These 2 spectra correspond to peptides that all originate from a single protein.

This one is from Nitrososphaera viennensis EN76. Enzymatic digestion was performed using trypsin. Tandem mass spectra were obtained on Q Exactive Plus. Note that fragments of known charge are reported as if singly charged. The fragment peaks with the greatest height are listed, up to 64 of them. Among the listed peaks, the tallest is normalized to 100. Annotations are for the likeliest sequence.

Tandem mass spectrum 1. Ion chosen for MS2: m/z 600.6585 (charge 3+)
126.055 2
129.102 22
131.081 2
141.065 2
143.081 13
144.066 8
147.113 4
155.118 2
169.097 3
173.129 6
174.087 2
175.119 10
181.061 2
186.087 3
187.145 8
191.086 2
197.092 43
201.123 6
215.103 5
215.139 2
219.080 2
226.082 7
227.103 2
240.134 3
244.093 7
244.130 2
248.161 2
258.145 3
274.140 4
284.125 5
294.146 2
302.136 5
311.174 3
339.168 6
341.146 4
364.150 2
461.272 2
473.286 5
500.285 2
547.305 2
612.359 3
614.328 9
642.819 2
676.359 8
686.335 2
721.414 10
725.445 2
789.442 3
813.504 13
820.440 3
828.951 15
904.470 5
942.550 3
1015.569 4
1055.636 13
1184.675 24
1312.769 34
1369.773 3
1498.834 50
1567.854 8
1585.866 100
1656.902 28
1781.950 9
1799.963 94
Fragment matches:
144.066: b1
175.119: y1
186.087: int GQ
197.092: b2-H2O
215.103: b2
240.134: int EK-H2O
258.145: int EK
274.140: a3
284.125: b3-H2O
302.136: b3
341.146: b4-H2O
473.286: y4
500.285: y13³⁺
612.359: y5-NH3
721.414: y12²⁺
725.445: y6-NH3
813.504: y7
820.440: y15-NH3²⁺
828.951: y15²⁺
942.550: y8
1055.636: y9
1184.675: y10
1312.769: y11
1498.834: y13
1567.854: y14-H2O
1585.866: y14
1656.902: y15
1799.963: prec
Ranked matches:
1) (+42.01)-TASGEKELEALRGQIR (prob. 0.99)

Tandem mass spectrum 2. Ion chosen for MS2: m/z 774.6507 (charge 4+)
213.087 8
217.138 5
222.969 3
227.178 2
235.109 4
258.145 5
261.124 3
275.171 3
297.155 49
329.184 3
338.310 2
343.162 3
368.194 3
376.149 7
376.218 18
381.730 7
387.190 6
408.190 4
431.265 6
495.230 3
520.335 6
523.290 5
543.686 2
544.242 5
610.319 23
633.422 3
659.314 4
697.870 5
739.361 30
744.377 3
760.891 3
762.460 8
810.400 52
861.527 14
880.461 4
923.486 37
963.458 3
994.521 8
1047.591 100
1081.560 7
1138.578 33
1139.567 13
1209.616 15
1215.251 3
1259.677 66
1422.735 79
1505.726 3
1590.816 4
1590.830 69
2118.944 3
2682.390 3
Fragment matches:
213.087: int PD
227.178: int II
235.109: int SF
258.145: y2-NH3
261.124: int YP
275.171: y2
297.155: y5-NH3²⁺
329.184: int GSAL
368.194: int APAQ
376.149: int PDY
376.218: y3
381.730: b6²⁺
431.265: b7²⁺
520.335: b4
523.290: y4
544.242: int PDYPA
610.319: y5
633.422: b5
739.361: y6
744.377: y15-H2O²⁺
762.460: b6
810.400: y7
861.527: b7
923.486: y8
994.521: y9
1047.591: b9
1081.560: y10
1138.578: y11
1209.616: y12
1259.677: b11
1422.735: b12
1590.830: b14
Ranked matches:
1) RIIHLEVGEPDYPAPAQAGSALAESFTQK (prob. 0.99)

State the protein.
Aminotransferase (aspC, A0A060HHE7).

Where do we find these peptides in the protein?
TASGEKELEALRGQIR (2-17), RIIHLEVGEPDYPAPAQAGSALAESFTQK (121-149).

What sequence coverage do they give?
The sequence coverage is 45 of 464 residues, equal to 10%.